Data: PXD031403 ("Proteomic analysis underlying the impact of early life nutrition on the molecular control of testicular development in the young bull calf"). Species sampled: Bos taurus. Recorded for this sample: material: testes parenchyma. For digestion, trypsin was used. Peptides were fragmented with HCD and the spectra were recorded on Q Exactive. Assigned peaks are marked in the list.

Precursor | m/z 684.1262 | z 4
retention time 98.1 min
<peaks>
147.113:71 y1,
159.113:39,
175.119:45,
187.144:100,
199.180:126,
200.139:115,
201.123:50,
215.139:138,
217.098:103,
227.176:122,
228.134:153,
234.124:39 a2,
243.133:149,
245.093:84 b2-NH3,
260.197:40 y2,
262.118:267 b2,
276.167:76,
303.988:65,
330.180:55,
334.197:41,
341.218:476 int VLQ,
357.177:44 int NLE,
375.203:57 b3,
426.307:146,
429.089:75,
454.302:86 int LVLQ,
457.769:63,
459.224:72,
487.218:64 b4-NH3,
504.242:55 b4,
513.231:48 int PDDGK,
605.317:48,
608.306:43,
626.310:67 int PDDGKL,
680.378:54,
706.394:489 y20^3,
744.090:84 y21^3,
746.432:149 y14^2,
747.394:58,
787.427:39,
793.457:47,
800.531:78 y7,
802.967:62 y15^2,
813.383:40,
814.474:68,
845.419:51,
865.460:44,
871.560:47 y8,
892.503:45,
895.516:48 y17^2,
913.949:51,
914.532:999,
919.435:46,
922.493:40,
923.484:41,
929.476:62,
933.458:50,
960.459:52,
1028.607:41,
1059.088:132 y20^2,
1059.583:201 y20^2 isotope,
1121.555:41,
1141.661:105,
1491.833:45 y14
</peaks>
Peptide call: FNLEIPDDGKLPSLEGHASLVLQIK 0.90
Modified residues: none
Theoretical neutral mass: 2732.4749 Da
Precursor mass error: +0.3 ppm
Explained intensity: 42%
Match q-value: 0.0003
Neutral mass: 2732.476 Da
Stretches of unproven order: F1-N2, P6-D8, G9-K10, P12-H17, S19-Q23